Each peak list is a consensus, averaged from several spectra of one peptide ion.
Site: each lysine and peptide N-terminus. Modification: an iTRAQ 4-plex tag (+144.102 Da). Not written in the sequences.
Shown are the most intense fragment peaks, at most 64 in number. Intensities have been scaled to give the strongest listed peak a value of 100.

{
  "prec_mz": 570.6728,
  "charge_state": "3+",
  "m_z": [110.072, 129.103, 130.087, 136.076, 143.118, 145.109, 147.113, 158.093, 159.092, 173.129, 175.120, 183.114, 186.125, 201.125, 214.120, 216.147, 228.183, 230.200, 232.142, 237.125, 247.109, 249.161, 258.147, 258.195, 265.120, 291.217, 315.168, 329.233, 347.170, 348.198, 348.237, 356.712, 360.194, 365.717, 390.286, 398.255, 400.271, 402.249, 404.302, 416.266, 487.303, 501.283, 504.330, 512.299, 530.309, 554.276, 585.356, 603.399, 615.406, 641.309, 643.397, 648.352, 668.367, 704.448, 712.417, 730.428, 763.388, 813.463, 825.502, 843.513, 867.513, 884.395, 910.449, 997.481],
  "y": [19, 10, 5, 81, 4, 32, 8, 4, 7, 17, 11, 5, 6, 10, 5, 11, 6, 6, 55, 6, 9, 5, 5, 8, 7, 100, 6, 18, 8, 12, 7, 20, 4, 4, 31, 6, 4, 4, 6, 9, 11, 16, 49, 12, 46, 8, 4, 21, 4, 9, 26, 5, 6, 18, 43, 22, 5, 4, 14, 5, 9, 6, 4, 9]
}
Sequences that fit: {"AISNLSLYTVNVK": "99%"}
PTMs: only the fixed ones
Calculated monoisotopic mass: 1708.9967 Da
Share of listed intensity explained: 68%
Bond coverage: 12 of 12
What each peak is: 291.217 -> y1+, 136.076 -> immonium Y, 504.330 -> y3+, 530.309 -> b4+, 712.417 -> b6-H2O+, 145.109 -> cleaved tag, 390.286 -> y2+, 643.397 -> b5+, 730.428 -> b6+, 603.399 -> y4+, 704.448 -> y5+, 329.233 -> b2+, 173.129 -> int IS-CO, 825.502 -> b7-H2O+, 512.299 -> b4-H2O+, 216.147 -> b1+, 487.303 -> y3-NH3+, 201.125 -> int IS, 247.109 -> int YT-H2O, 416.266 -> b3+, 867.513 -> y6+, 265.120 -> int YT, 237.125 -> int YT-CO, 315.168 -> int ISN, 186.125 -> int VN-CO, 398.255 -> b3-H2O+, 183.114 -> int IS-H2O, 843.513 -> b7+, 214.120 -> int VN, 615.406 -> a5+

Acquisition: Organism: Plasmodium falciparum. MS/MS fragmentation: HCD.